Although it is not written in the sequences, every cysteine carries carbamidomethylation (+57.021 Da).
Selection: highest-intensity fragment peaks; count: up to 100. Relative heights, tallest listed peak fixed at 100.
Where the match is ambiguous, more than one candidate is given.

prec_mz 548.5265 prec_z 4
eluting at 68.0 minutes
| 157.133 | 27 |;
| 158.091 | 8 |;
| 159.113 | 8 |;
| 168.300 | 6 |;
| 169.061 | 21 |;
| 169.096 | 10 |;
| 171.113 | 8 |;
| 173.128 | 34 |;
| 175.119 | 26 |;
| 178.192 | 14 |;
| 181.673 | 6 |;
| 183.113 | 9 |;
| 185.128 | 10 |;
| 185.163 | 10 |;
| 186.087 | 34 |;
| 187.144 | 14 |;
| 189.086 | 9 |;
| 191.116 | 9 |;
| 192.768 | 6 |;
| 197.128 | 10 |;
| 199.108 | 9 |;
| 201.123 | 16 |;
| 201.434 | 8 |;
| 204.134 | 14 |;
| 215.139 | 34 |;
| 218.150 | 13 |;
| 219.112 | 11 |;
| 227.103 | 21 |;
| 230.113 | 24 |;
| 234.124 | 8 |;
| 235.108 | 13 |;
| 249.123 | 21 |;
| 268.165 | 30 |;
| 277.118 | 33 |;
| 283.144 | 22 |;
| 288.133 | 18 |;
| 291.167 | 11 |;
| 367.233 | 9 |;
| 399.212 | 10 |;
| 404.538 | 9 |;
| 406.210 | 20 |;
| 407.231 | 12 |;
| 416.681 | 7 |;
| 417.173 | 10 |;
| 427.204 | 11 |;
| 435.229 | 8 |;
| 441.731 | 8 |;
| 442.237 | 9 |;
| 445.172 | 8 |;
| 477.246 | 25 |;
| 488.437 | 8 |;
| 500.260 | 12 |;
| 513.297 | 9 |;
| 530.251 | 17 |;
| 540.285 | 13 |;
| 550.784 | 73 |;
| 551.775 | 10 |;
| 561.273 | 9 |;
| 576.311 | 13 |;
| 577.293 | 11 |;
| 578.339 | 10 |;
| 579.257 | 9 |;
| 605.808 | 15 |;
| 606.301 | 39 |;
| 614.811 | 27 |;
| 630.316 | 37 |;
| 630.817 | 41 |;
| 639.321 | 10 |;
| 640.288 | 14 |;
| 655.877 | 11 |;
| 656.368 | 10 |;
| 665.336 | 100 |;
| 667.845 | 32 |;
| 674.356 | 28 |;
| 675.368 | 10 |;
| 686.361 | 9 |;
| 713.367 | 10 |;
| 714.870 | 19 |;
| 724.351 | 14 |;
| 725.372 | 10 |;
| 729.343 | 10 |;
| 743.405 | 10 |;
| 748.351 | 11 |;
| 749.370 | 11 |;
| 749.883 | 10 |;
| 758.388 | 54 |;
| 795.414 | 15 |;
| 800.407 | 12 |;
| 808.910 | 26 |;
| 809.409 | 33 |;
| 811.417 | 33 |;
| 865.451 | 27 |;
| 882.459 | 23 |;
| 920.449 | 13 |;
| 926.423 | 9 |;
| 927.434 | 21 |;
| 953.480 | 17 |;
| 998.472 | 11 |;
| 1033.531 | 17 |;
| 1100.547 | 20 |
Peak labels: 175.119 y1; 674.356 y5; 811.417 y6; 406.210 y6(2+); 882.459 y7; 441.731 y7(2+); 953.480 y8; 477.246 y8(2+); 1100.547 y9; 550.784 y9(2+); 614.811 y10(2+); 665.336 y11(2+); 714.870 y12(2+); 758.388 y13(2+); 808.910 y14(2+); 865.451 y15(2+); 186.087 b2; 605.808 y10-H2O(2+); 606.301 y10-NH3(2+); 169.061 b2-NH3; 445.172 b4-NH3; 158.091 a2; 173.128 int. VT-CO; 183.113 int. VT-H2O; 187.144 int. LT-CO; 189.086 int. TS; 191.116 int. FA-CO; 197.128 int. LT-H2O; 201.123 int. VT; 215.139 int. LT; 219.112 int. FA; 230.113 int. TQ; 249.123 int. FE-CO; 277.118 int. FE; 809.409 y14(2+) iso1
Best hit: ANFELTSVTQFAAHQENKR
Estimated confidence: 99%
Formula: C95H147N29O31
Intensity explained: 52%
Backbone bonds with an ion: 13 of 18
Protein: DCC-interacting protein 13-beta (APPL2, Q8NEU8)
Residues: 556-574
Taxon: Homo sapiens
Order not shown by the fragments: A1-N2, F3-E4, Q15-K18

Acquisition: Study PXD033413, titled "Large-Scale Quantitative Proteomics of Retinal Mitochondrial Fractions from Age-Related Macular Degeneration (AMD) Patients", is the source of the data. The sample originates from Homo sapiens. Sample details: material: retinal pigment epithelium, organelle-enriched fraction; clinical group: early AMD (Minnesota Grading System stage 2). Peptides were generated by digestion with trypsin. Instrument for these spectra: Orbitrap Fusion Lumos.